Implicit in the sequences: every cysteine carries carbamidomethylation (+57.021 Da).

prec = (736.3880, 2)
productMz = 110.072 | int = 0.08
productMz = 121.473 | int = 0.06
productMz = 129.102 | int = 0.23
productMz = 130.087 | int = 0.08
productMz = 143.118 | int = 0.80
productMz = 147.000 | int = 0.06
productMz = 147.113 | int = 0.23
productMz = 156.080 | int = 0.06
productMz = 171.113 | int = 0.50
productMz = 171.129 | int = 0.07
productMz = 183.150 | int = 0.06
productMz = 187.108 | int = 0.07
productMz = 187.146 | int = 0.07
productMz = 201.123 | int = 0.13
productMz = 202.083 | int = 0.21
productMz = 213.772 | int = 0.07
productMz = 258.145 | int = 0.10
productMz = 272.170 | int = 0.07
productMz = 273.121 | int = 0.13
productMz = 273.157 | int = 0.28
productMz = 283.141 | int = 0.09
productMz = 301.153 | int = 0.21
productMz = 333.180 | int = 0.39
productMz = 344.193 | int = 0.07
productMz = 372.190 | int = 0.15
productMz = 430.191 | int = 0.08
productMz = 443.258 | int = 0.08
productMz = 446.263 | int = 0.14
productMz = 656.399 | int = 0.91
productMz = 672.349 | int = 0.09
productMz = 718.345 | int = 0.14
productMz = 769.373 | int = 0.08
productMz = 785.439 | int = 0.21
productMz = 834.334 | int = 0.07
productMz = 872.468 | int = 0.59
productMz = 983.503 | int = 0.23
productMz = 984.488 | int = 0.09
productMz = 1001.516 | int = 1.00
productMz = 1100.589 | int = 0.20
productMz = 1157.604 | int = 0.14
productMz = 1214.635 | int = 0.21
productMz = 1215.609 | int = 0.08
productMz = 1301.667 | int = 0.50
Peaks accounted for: 147.113 = y1 +K | 333.180 = y3 +GE | 446.263 = y4 +I | 656.399 = y6 +PL | 785.439 = y7 +E | 872.468 = y8 +S | 1001.516 = y9 +E | 1100.589 = y10 +V | 1157.604 = y11 +G | 1214.635 = y12 +G | 1301.667 = y13 +S | 171.113 = b2 +AV | 258.145 = b3 +S | 372.190 = b5 +GG | 129.102 = y1-H2O | 130.087 = y1-NH3 | 983.503 = y9-H2O | 984.488 = y9-NH3 | 143.118 = a2 | 344.193 = a5 | 187.108 = VS internal | 202.083 = SGG internal | 301.153 = VSGG internal
Proposed peptide: AVSGGVESEPLIGEK
Chance of being right: 0.99
Modified residues: none
Molecular formula: C63H106N16O24
Mass error: +3.3 ppm
Matched intensity: 79%
Bond coverage: 11 of 14
Protein: Fibronectin (fn1b, A2CEW3)
Precursor neutral mass: 1470.761 Da
Cleavage: one end was not made by the enzyme
Order taken from the database: A1-V2, P10-L11, G13-E14

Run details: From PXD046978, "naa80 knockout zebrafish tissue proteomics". Organism: Danio rerio. Tissue lysis in NP-40 buffer, reduction/alkylation, protein aggregation capture on magnetic beads, trypsin/LysC digestion, C18 desalting; nanoLC 50 cm C18, 195 min gradient, Orbitrap Exploris 480 DDA Top15 HCD. Recorded for this sample: material: gut; genotype: wild type. Protease: trypsin. Data were collected with HCD fragmentation on Orbitrap Exploris 480.